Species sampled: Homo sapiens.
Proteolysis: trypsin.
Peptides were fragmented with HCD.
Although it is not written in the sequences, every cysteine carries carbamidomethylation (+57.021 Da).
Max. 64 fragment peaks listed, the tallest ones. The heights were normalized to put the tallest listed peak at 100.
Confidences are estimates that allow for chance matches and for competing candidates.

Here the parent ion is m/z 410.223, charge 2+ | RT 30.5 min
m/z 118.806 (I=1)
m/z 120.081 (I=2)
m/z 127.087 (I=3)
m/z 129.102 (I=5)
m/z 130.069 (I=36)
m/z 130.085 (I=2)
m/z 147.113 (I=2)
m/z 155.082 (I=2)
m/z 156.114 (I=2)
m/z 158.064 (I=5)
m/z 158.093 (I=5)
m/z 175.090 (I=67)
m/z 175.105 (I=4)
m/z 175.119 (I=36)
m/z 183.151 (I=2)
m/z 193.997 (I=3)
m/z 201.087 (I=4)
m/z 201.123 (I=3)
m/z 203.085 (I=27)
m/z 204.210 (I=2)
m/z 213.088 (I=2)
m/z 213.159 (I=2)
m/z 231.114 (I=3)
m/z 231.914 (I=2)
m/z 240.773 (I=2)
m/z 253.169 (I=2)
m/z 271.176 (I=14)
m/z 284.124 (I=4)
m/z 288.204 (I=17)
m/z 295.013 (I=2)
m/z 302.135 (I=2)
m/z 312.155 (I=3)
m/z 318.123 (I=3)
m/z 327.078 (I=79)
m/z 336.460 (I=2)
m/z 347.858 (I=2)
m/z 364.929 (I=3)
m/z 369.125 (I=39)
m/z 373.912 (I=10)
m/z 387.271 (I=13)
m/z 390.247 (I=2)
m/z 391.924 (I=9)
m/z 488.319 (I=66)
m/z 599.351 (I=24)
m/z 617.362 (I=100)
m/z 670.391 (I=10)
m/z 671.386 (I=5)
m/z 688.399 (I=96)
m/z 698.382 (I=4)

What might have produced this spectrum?
MAETVLR
Estimated probability: 0.99

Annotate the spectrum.
y(1) = 175.119 | y(2) = 288.204 | y(3) = 387.271 | y(4) = 488.319 | y(5) = 617.362 | y(6) = 688.399 | b(2) = 203.085 | y(1)-NH3 = 158.093 | y(2)-NH3 = 271.176 | y(5)-H2O = 599.351 | y(6)-H2O = 670.391 | a(2) = 175.090 | internal-AE = 201.087 | internal-TV = 201.123 | internal-VL = 213.159 | internal-AET-H2O = 284.124 | internal-AET = 302.135

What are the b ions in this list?
b2.

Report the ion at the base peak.
The ion observed at m/z 617.362 is y(5). It represents the last 5 residues (ETVLR), charge 1+.

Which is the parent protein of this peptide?
Golgin-45 (BLZF1, Q9H2G9), residues 336 to 342.

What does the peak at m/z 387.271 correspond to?
The signal at m/z 387.271 corresponds to y(3), namely the last 3 residues (VLR), charge 1+.